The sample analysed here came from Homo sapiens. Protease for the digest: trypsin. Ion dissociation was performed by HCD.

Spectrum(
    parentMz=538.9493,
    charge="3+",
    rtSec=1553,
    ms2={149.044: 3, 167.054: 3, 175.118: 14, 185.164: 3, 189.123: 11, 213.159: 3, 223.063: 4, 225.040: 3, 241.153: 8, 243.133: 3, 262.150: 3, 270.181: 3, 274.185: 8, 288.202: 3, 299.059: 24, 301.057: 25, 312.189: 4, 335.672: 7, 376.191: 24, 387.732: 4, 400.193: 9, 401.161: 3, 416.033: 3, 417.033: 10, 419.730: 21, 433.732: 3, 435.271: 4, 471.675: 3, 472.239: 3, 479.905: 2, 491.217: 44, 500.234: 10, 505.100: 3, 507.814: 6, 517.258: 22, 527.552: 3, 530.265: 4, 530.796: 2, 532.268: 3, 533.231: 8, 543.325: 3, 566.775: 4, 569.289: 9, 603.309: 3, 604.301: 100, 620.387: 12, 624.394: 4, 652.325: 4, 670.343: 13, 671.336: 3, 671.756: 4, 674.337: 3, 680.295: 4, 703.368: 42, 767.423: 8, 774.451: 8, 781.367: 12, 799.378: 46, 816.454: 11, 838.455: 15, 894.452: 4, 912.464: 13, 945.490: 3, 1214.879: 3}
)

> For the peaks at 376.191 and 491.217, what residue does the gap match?
It works out to 115.026, which fits aspartate (D) (residue mass 115.027).

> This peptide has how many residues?
Peptide length = 14 residues.

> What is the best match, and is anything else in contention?
[Acetyl]-TPSDVKELVLDNSR, 0.90; TPSDVK[Acetyl]ELVLDNSR, 0.05
Same sequence; the site is what is uncertain.

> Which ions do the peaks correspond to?
y5: 604.301
b7: 799.378
y4: 491.217
y6: 703.368
y3: 376.191
y1: 175.118
b6: 670.343
b8: 912.464
b7-H2O: 781.367
y7: 816.454
b7^2+: 400.193
b6^2+: 335.672
b8-H2O: 894.452
b6-H2O: 652.325
internal LV: 213.159
y2: 262.150
internal LV-CO: 185.164
internal EL: 243.133
y8: 945.490
internal DVKE: 472.239

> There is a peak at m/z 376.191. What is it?
At m/z 376.191: y3, corresponding to the last 3 residues (NSR), charge 1+.